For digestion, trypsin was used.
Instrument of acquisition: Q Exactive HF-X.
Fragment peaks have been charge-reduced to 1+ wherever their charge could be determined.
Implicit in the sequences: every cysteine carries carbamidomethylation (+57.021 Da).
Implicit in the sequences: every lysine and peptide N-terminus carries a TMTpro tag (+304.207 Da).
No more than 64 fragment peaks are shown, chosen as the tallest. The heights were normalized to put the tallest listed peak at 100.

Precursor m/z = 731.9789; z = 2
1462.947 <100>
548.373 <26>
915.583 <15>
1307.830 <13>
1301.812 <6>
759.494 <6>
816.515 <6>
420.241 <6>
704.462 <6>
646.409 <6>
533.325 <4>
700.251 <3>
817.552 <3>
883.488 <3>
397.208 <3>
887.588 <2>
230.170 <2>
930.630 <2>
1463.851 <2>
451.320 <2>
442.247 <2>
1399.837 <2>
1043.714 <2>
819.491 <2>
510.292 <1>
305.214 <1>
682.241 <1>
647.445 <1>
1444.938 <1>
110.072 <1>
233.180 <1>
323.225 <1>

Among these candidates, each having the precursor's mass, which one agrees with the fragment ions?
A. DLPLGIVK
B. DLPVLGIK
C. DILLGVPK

C. In terms of matched b and y ions, the counts are 5 for A, 5 for B and 13 for C.

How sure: 0.99
Peak identities: 451.320: y1; 548.373: y2; 647.445: y3; 704.462: y4; 817.552: y5; 930.630: y6; 1043.714: y7; 420.241: b1; 533.325: b2; 646.409: b3; 759.494: b4; 816.515: b5; 915.583: b6; 887.588: a6; 1462.947: precursor; 305.214: cleaved tag